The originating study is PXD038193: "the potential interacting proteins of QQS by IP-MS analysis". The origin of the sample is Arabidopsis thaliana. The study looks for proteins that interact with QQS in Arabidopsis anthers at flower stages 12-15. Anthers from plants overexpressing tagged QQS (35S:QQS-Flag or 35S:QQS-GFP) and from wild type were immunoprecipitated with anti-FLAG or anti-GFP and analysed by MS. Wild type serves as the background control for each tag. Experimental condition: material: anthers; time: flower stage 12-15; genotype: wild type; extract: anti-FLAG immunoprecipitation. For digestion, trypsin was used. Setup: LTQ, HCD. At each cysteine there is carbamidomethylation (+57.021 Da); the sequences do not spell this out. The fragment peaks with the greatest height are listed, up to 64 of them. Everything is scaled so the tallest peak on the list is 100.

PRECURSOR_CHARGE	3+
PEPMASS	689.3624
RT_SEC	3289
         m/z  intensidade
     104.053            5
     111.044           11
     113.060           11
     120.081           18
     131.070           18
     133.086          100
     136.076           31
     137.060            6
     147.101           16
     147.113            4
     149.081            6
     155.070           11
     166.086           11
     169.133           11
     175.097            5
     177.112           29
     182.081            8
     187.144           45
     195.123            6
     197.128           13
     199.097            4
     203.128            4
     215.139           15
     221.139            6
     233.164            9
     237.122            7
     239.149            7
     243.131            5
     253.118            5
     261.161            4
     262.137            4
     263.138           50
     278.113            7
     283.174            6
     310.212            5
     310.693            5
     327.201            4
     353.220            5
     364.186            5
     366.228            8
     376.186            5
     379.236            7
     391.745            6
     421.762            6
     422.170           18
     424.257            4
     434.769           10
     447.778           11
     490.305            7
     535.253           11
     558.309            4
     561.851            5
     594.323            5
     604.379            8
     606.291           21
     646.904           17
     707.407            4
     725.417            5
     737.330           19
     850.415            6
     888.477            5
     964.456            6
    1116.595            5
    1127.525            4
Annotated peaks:
y1 +K	147.113
y2 +D	262.137
y3 +C	422.170
y4 +I	535.253
y5 +A	606.291
y6 +M	737.330
y7 +L	850.415
y8 +N	964.456
y9 +Y	1127.525
b2 +TL	215.139
b7	725.417
b2-H2O	197.128
b7-H2O	707.407
a2	187.144
int(LPV)	310.212
int(VIN)	327.201
int(PVIN)	424.257
imm. M	104.053
imm. Y	136.076
Hits:
1. TLPVINSTLYNLMAICDK (near certain, 99%)
Monoisotopic mass: 2065.0588 Da; Error: +3.2 ppm; Explained intensity: 31%; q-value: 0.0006; Observed mass: 2065.065 Da; Specificity: one end was not made by the enzyme; Order taken from the database: T1-L2, P3-S7, T8-L9